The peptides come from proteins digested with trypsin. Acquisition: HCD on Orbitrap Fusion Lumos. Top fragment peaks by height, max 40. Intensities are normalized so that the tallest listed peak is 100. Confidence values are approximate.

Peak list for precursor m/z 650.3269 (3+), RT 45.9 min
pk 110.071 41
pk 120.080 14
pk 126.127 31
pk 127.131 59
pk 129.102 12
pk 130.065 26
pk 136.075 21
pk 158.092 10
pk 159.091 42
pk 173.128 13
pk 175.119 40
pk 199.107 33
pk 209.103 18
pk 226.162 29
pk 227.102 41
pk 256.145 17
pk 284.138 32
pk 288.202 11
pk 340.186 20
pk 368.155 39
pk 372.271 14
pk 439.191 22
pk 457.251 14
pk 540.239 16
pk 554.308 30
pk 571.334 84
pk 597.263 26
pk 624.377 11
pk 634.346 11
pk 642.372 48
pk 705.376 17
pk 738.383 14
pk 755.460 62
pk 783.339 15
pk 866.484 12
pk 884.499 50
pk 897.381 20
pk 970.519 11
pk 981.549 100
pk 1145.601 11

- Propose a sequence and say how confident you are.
  TEHATGWNAPELAPWLR (prob. 99%)

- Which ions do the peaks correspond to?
  immonium H (110.071); y1-17 (158.092); immonium W (159.091); y1 (175.119); internal-PE-28 (199.107); internal-HA (209.103); internal-PE (227.102); internal-PW-28 (256.145); internal-PW (284.138); y2 (288.202); internal-PEL (340.186); b3 (368.155); b4 (439.191); y3-17 (457.251); b5 (540.239); y4-17 (554.308); y4 (571.334); b6 (597.263); y5 (642.372); y12^2 (705.376); y6 (755.460); b7 (783.339); y7-18 (866.484); y7 (884.499); b8 (897.381); y8 (981.549)

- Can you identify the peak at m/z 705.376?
  Ion: y12^2. m/z: 705.376. Corresponds to the last 12 residues (GWNAPELAPWLR), charge 2+.

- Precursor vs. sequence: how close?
  Using the theoretical m/z of 650.3270, one obtains an error of -0.1 ppm.

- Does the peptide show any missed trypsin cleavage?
  No, none.